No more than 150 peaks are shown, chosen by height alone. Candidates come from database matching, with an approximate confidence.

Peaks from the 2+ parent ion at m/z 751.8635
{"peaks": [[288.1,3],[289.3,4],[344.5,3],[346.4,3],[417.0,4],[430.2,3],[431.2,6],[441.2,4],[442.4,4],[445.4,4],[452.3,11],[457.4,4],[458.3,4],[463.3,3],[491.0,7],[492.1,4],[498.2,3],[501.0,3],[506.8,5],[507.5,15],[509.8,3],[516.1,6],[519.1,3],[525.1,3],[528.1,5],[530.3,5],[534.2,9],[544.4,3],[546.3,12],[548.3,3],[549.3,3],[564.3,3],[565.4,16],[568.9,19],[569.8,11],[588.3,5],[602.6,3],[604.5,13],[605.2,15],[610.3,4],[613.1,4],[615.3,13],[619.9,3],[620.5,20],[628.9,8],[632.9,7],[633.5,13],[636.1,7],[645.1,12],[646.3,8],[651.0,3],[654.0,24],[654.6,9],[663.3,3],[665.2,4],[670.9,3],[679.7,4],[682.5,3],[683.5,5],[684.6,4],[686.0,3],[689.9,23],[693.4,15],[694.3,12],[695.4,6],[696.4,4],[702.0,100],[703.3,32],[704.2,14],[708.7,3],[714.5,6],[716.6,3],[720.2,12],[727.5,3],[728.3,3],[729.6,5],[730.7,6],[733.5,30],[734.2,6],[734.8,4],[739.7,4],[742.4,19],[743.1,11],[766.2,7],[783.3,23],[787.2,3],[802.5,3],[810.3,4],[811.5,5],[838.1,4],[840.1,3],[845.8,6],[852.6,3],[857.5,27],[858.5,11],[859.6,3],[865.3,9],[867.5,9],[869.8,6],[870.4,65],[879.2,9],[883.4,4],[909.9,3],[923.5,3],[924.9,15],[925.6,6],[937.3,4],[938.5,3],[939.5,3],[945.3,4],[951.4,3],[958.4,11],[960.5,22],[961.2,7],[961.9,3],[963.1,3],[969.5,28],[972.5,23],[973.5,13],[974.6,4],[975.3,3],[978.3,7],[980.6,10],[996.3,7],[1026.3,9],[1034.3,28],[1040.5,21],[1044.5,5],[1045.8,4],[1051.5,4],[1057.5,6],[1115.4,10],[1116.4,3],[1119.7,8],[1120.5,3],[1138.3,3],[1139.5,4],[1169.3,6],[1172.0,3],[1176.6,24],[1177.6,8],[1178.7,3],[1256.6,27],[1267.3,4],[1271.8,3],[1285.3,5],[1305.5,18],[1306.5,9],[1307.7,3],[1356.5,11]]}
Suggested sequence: FVSEAVSYIC(cam)EAK - firm, 99%
Modifications: carbamidomethylation on C10
Formula: C67H103N15O22S
Calculated monoisotopic mass: 1501.7123 Da
Precursor mass error: +0.1 ppm
Share of listed intensity explained: 17%
From protein: HUPF2 (B1250G12.14, Q6H470)
Location: 98-110
Interpreted peaks:
* 463.3 = b4+
* 534.2 = b5+
* 615.3 = b6-H2O+
* 620.5 = y5+
* 628.9 = y11++
* 743.1 = prec-H2O++
* 783.3 = y6+
* 870.4 = y7+
* 883.4 = b8+
* 969.5 = y8+
* 1040.5 = y9+
* 1256.6 = y11+

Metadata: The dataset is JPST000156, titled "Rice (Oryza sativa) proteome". Species of origin: Oryza sativa. Recorded for this sample: material: undifferentiated cultured cells; extract: tryptic digest. Enzymatic digestion was performed using trypsin. Acquisition instrument: LTQ Orbitrap. The fragment scans are low resolution (about ±0.5 m/z).